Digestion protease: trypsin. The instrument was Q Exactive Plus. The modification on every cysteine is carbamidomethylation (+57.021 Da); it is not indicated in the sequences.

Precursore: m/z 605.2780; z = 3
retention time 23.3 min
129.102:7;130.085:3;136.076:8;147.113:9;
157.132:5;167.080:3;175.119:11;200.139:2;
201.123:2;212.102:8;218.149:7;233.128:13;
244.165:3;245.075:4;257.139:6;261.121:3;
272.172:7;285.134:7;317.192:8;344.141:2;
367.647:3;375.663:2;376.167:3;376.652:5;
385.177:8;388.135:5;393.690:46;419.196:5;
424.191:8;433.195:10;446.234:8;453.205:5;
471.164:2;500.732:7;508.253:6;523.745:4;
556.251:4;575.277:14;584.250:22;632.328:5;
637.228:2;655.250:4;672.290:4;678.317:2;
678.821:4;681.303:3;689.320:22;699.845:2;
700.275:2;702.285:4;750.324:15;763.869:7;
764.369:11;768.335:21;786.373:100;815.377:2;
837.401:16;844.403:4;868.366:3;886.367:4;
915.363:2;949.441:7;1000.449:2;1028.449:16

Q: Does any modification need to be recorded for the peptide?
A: No, none.

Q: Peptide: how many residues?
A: 16 residues in total.

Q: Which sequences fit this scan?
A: LSDHMPSPYPNEEAAR
ID confidence: 99%
Alternative assignments: -

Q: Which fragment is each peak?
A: imm(Y) = 136.08, y1 = 175.12, b2 = 201.12, internal PN = 212.10, internal PY-CO = 233.13, internal PY = 261.12, y3 = 317.19, b7-H2O^2 = 375.66, y7-NH3^2 = 385.18, y7^2 = 393.69, b8-H2O^2 = 424.19, b8^2 = 433.20, y4 = 446.23, b4 = 453.21, internal SDHM = 471.16, y9^2 = 523.75, a5 = 556.25, y5 = 575.28, b5 = 584.25, y6-NH3 = 672.29, b6 = 681.30, y6 = 689.32, b7-H2O = 750.32, b7 = 768.34, y7 = 786.37, y8 = 949.44, a9 = 1000.45, b9 = 1028.45